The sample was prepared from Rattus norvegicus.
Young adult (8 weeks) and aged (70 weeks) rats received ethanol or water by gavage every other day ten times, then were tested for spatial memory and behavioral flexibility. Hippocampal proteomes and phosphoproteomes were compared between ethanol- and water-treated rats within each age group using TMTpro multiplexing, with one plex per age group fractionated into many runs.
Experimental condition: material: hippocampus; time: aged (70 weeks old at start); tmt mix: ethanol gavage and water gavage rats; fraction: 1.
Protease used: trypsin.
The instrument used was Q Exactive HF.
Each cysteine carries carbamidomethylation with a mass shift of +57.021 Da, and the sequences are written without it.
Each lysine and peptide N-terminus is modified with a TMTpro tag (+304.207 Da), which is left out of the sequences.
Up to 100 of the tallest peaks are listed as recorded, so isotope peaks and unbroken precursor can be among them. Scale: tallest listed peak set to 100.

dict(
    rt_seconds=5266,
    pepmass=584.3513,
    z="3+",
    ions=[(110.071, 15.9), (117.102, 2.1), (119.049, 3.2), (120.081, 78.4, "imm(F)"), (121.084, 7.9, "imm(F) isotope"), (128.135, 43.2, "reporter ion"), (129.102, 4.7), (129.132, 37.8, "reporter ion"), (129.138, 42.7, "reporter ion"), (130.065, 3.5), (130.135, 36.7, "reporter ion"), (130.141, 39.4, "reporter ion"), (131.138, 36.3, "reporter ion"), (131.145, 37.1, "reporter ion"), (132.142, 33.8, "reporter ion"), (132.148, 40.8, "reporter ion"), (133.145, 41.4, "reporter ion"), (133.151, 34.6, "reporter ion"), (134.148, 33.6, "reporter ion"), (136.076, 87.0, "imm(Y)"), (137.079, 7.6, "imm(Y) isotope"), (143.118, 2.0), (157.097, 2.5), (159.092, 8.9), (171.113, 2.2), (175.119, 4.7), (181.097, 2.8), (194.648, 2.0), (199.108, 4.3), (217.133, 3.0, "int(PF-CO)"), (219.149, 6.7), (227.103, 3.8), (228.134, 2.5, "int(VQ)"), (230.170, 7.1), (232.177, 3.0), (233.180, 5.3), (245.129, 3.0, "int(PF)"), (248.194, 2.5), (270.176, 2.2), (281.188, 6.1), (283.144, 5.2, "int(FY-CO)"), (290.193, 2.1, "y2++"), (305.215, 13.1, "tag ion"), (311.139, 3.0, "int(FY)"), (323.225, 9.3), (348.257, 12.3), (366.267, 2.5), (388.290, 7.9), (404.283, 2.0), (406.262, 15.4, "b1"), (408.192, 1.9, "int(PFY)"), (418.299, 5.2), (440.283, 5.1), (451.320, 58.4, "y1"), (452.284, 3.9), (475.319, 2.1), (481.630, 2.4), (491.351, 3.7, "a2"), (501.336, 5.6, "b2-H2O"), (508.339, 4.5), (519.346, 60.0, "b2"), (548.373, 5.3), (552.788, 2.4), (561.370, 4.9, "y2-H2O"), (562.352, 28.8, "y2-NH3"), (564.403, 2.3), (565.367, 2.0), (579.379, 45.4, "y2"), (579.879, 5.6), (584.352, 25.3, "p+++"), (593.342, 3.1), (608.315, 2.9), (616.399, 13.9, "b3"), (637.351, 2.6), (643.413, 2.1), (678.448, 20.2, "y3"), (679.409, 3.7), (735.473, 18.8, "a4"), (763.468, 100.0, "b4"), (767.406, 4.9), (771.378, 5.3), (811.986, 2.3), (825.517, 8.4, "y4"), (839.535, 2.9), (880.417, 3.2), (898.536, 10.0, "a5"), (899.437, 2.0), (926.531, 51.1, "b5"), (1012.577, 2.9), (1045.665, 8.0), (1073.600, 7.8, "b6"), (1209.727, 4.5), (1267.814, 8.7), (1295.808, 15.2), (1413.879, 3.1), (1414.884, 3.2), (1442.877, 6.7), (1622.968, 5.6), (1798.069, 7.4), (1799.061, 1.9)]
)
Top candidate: TLPFYFVQK
Confidence: almost certain, 99%
Modifications: only the fixed ones; Precursor error: +0.3 ppm; Matched intensity: 81%; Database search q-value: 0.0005; Protein match: Protein mono-ADP-ribosyltransferase PARP12 (Parp12, A6IET7); Position in protein: 525-533; Order taken from the database: none